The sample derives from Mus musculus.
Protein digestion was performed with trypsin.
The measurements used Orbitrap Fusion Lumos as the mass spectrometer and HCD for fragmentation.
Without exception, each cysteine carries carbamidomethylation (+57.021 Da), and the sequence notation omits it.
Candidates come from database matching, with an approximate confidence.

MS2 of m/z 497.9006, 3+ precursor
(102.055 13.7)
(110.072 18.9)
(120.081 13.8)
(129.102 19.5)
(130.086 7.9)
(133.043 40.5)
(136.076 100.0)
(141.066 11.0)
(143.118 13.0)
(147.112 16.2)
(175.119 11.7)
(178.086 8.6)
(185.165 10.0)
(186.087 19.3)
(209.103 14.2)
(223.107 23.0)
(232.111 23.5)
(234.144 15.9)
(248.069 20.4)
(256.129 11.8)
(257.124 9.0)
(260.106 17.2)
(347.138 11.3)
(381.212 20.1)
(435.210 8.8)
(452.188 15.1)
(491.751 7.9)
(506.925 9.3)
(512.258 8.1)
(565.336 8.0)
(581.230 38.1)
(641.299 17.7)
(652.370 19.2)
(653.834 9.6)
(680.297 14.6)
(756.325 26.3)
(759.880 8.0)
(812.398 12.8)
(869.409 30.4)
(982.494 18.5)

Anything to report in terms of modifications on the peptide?
Negative.

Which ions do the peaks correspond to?
175.119 (y1 +R) | 512.258 (y4 +AHE) | 641.299 (y5 +E) | 756.325 (y6 +D) | 869.409 (y7 +L) | 435.210 (y7++) | 982.494 (y8 +I) | 491.751 (y8++) | 223.107 (a2) | 347.138 (internal SCV) | 102.055 (imm(E)) | 110.072 (imm(H)) | 133.043 (imm(C(cam))) | 136.076 (imm(Y))

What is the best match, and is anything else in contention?
- YSCVILDEAHER (prob. 0.98)
Probable co-eluting peptide: AHDGAEVCSAIFSK (3+), giving 147.112 (y1) | 209.103 (b2) | 234.144 (y2) | 381.212 (y3) | 452.188 (b5) | 565.336 (y5) | 581.230 (b6) | 652.370 (y6) | 680.297 (b7) | 812.398 (y7)